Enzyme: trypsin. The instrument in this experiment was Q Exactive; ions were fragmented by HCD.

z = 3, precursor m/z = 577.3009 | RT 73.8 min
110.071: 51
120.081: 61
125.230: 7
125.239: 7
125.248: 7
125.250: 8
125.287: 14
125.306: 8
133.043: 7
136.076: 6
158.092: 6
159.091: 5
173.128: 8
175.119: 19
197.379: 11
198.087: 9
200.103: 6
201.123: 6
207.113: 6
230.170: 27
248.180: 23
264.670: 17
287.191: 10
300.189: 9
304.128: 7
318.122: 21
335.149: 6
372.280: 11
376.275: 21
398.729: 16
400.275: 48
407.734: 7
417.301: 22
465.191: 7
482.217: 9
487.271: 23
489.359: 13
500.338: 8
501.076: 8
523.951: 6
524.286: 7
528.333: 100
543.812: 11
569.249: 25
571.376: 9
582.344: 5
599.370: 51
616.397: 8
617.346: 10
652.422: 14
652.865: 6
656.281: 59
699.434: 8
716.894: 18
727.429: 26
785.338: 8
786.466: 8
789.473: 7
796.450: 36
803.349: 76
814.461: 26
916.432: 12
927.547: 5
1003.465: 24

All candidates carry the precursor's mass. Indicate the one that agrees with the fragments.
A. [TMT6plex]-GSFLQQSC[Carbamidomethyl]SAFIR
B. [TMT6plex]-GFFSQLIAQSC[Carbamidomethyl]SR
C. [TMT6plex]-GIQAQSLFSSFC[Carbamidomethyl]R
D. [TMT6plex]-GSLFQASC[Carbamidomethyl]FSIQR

[TMT6plex]-GIQAQSLFSSFC[Carbamidomethyl]R (C).

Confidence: firm
Peak identities: 120.08: imm. F, 133.04: imm. C(cam), 158.09: y1-NH3, 173.13: SL-CO internal, 175.12: y1, 200.10: QA internal, 201.12: SL internal, 230.17: intact tag, 287.19: b1, 318.12: y2-NH3, 335.15: y2, 372.28: a2, 400.28: b2, 465.19: y3-NH3, 482.22: y3, 500.34: a3, 528.33: b3, 569.25: y4, 571.38: a4, 582.34: b4-NH3, 599.37: b4, 656.28: y5, 699.43: a5, 727.43: b5, 785.34: y6-H2O, 786.47: a6, 796.45: b6-H2O, 803.35: y6, 814.46: b6, 916.43: y7, 927.55: b7, 1003.47: y8